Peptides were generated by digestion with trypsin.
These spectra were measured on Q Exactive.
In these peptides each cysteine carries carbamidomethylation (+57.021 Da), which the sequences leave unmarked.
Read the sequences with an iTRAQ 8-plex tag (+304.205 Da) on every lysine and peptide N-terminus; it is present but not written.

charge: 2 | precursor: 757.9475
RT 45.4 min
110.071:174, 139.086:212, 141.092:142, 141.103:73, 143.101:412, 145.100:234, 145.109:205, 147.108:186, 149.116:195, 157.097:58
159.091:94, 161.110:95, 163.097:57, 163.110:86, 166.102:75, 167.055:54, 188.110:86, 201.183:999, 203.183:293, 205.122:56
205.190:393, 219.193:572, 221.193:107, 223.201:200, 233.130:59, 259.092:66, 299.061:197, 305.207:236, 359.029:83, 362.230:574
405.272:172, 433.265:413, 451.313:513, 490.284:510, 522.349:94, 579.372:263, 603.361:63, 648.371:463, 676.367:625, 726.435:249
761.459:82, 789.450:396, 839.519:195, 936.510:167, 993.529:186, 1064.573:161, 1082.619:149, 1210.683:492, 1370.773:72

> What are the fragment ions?
y1 at 451.313 | y2 at 522.349 | y3 at 579.372 | y4 at 726.435 | y5 at 839.519 | y7 at 1082.619 | b1 at 362.230 | b2 at 433.265 | b3 at 490.284 | b4 at 676.367 | b5 at 789.450 | b6 at 936.510 | b7 at 993.529 | b8 at 1064.573 | a2 at 405.272 | a4 at 648.371 | imm W at 159.091 | cleaved tag at 305.207

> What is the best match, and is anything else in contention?
GAGWLFGAK
Assignment confidence: almost certain, 99%

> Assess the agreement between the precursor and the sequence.
Computed m/z 757.9506, giving -4.1 ppm error.

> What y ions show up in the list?
y1, y2, y3, y4, y5 and y7.

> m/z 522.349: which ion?
The signal at m/z 522.349 corresponds to y2, namely the last 2 residues (AK), charge 1+.

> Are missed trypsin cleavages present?
No.